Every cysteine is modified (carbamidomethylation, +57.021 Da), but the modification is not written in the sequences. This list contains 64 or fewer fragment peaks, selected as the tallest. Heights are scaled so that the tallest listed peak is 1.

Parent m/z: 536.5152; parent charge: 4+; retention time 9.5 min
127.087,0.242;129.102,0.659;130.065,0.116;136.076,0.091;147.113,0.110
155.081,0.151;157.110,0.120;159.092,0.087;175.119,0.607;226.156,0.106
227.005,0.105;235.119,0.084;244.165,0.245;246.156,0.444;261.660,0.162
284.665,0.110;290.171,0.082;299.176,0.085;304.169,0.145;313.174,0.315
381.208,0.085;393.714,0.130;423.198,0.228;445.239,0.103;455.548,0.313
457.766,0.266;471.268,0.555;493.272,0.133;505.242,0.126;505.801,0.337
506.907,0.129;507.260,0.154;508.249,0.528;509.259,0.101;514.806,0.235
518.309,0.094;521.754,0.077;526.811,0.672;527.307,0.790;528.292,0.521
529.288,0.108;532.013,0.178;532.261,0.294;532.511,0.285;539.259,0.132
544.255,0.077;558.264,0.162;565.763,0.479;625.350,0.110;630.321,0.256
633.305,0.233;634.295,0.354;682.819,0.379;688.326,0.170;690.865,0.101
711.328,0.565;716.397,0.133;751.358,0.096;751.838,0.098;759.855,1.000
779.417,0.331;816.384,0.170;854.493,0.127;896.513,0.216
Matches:
1. RKADGPPGPHDGGDRPSAEAR - 99%
Mods: none
Monoisotopic mass: 2142.0315 Da
Precursor mass error: +0.1 ppm
Share of listed intensity explained: 60%
Order not fixed by the main ion series: R1-D4, G12-D14, P16-E19
Peak assignments: 759.855 is y15^2 | 175.119 is y1 | 711.328 is y14^2 | 471.268 is b4 | 508.249 is y10^2 | 528.292 is b5 | 565.763 is y11^2 | 246.156 is y2 | 682.819 is y13^2 | 634.295 is y12^2 | 779.417 is b8 | 313.174 is b6^2 | 455.548 is y13^3 | 532.261 is parent-NH3^4 | 532.511 is parent-NH3^4+i | 630.321 is y6 | 127.087 is int(GP-CO) | 633.305 is b19^3 | 423.198 is y12^3 | 532.013 is parent-H2O^4 | 558.264 is y17^3 | 155.081 is int(GP) | 304.169 is b6-H2O^2 | 539.259 is y16^3 | 393.714 is y7^2 | 506.907 is y15^3 | 505.242 is b15^3 | 157.110 is y1-H2O | 381.208 is b8-H2O^2 | 235.119 is int(PH)

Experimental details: The specimen is from Homo sapiens. Protease for the digest: trypsin. Instrument and fragmentation method: Orbitrap Exploris 480, HCD.